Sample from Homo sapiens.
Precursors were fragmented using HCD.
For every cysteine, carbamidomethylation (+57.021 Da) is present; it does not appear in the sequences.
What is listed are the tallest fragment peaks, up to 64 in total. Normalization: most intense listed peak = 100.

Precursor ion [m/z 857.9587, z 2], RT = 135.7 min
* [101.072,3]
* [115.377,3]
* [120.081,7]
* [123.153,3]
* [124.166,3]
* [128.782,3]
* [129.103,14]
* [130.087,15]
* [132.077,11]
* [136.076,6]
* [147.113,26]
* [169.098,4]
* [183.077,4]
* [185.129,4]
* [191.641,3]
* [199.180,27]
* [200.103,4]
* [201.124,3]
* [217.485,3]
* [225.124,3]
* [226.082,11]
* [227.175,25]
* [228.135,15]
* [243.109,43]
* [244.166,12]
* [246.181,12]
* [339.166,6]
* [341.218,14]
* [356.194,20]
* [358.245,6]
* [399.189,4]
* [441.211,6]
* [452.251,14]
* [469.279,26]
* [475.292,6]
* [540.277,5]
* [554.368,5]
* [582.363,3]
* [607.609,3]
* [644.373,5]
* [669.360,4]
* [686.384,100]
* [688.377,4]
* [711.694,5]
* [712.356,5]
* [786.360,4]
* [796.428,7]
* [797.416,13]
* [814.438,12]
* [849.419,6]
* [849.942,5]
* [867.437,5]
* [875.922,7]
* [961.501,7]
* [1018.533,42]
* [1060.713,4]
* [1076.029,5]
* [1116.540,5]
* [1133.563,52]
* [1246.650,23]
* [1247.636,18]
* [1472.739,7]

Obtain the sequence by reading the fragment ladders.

Precursor: m/z 857.9587; charge: 2+; neutral mass: 1713.903 Da.

Starting from water plus a proton (19.018), the y series reads from the C-terminus:
y1 147.113: +128.095 = K
y2 246.181: +99.068 = V
y4 475.292: +229.111 = possibly Q + T (order not shown)
y6 686.384: +211.092 = possibly N + P (order not shown)
y7 814.438: +128.054 = Q
y8 961.501: +147.063 = F
y9 1018.533: +57.032 = G
y10 1133.563: +115.030 = D
y11 1246.650: +113.087 = L/I
Gap from the last y ion to MH+: 468.26 = a stretch that the mass alone does not identify

b series, N-terminal residue first, counted from a proton (1.007):
b2 227.175: +226.168 = maybe L/I + L/I
b3 341.218: +114.043 = N
b4 469.279: +128.061 = Q
b5 582.363: +113.084 = L/I

That gives <226.168>NQLDGFQ<211.092><229.111>VK; these steps do not settle the rest. Each L may be isoleucine.

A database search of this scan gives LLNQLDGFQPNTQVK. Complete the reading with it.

LL weighs 226.168, for the gap of 226.168.
PN weighs 211.096, for the gap of 211.092.
TQ weighs 229.106, for the gap of 229.111.
Its calculated mass is 1713.905 Da, and the precursor gives 1713.903.

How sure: near certain
Labelled peaks: 101.072 imm Q, 120.081 imm F, 129.103 y1-H2O, 130.087 y1-NH3, 147.113 y1, 199.180 a2, 227.175 b2, 228.135 internal LN, 243.109 internal NQ, 246.181 y2, 341.218 b3, 356.194 internal LNQ, 441.211 internal QPNT, 452.251 b4-NH3, 469.279 b4, 475.292 y4, 540.277 internal PNTQV, 554.368 a5, 582.363 b5, 669.360 y6-NH3, 686.384 y6, 796.428 y7-H2O, 797.416 y7-NH3, 814.438 y7, 961.501 y8, 1018.533 y9, 1116.540 y10-NH3, 1133.563 y10, 1246.650 y11